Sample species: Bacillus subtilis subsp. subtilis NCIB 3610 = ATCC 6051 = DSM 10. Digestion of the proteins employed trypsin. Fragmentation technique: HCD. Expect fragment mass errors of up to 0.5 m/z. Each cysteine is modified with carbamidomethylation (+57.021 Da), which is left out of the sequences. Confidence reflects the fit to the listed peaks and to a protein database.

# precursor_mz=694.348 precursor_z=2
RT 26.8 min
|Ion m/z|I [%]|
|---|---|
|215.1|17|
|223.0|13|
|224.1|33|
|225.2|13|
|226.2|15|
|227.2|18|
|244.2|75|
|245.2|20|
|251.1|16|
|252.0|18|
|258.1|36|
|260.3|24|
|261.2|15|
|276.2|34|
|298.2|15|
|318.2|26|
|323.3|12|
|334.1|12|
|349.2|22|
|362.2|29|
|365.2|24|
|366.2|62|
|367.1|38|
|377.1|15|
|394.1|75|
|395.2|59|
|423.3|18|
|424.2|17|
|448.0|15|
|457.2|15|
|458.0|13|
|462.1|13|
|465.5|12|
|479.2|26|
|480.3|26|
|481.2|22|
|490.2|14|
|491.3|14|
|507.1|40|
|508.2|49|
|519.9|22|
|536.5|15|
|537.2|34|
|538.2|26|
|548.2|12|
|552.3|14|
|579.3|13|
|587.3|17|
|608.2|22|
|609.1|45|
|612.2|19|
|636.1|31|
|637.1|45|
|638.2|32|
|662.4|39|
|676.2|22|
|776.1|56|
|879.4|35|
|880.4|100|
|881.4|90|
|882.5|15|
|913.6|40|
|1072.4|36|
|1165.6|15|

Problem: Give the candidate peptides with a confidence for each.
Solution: TLM(+15.99)IHGGITGDEK
Est. probability: 99%

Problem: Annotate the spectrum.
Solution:
913.6 y9
662.4 y6
276.2 y2
362.2 b3
612.2 b5
587.3 y11++
215.1 b2
457.2 b4-H2O or y9++
334.1 a3

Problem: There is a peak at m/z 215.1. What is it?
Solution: You are looking at b2 at m/z 215.1, which corresponds to the first 2 residues (TL), charge 1+.

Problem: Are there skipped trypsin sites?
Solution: Missed cleavages: none.

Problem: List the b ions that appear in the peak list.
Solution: b2, b3 and b5.